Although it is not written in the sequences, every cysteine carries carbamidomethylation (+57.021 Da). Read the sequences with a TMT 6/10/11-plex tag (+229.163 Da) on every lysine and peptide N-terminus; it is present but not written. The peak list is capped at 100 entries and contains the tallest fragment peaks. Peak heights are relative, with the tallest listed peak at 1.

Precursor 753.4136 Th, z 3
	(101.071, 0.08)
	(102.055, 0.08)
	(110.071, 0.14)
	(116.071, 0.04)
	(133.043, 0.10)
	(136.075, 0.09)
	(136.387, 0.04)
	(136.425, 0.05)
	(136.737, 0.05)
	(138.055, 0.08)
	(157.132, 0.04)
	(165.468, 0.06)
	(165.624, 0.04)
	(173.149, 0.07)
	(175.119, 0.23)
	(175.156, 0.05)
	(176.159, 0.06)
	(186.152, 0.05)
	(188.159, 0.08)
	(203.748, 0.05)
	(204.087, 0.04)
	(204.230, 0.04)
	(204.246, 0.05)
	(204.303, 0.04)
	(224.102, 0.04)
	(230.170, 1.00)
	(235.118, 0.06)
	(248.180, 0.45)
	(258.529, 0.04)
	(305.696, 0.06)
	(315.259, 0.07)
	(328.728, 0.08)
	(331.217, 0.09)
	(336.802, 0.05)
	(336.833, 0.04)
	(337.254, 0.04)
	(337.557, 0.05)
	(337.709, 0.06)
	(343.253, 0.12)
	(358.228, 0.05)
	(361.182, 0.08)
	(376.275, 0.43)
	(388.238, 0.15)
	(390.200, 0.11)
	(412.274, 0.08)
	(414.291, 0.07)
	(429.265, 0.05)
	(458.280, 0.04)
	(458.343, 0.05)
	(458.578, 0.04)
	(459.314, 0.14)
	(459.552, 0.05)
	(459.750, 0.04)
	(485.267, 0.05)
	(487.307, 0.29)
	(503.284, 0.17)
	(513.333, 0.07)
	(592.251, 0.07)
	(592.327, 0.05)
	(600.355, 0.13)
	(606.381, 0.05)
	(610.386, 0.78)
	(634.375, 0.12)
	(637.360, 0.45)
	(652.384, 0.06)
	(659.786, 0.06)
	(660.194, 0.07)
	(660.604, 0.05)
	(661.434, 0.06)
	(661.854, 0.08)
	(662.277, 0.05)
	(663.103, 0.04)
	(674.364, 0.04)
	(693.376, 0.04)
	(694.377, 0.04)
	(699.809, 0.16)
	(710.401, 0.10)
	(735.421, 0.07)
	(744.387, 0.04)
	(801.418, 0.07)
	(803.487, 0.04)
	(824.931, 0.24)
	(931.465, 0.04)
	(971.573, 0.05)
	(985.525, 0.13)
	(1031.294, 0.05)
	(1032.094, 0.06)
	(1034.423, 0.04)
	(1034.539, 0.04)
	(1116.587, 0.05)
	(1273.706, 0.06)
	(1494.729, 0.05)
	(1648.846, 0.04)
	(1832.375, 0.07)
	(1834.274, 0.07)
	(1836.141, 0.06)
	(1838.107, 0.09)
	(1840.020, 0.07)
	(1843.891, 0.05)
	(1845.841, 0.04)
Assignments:
376.28 y1
513.33 y2
610.39 y3
305.70 y3^2
985.53 y6
343.25 b1
414.29 b2
600.36 b4
1273.71 b8
637.36 b8^2
1648.85 b11
824.93 b11^2
315.26 a1
674.36 internal DNSK
110.07 immonium H
136.08 immonium Y
230.17 intact tag
Best hit: LAADNSKDPYDPHK
Chance of being right: 99%
Mods: only the fixed ones
Share of listed intensity explained: 40%
Bond coverage: 7 of 13
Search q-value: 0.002
Protein: Interferon regulatory factor 3 (Irf3, P70671)
Position in protein: 92-105
Species: Mus musculus
Residues whose order the peaks leave open: A3-D4, N5-D8, P9-D11

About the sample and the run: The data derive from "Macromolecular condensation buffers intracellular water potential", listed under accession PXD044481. This one is from Mus musculus. Recorded for this sample: material: primary lung fibroblasts; tmt channels: control, hypoosmotic, hyperosmotic, low temperature, high temperature (duplicates) mixed in one run. The proteins were cleaved with trypsin. Acquired on Q Exactive with HCD.